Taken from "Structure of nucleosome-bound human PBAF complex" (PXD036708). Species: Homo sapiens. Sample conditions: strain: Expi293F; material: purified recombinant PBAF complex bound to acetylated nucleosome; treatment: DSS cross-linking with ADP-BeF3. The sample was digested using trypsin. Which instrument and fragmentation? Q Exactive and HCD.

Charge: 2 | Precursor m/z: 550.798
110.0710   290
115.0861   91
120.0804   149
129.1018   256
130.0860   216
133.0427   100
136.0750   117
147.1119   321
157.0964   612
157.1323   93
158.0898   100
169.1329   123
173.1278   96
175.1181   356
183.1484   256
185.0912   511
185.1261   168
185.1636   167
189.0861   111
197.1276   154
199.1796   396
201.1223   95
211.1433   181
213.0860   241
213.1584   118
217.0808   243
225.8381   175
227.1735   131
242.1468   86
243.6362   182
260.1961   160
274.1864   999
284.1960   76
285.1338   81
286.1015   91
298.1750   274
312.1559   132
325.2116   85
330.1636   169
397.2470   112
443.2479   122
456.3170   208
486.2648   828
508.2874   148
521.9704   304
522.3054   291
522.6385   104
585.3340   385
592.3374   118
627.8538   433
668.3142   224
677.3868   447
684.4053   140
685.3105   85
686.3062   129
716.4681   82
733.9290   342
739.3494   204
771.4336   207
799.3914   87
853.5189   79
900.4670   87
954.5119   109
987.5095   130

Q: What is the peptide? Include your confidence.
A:
1. LSESVVPDVR [99%]

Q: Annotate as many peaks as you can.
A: y1-NH3 at 158.0898 | a2 at 173.1278 | y1 at 175.1181 | b2 at 201.1223 | y2 at 274.1864 | b3-H2O at 312.1559 | b3 at 330.1636 | y4 at 486.2648 | y5 at 585.3340 | y6 at 684.4053 | y7 at 771.4336 | y8 at 900.4670 | y9 at 987.5095

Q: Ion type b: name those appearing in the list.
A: b2 and b3.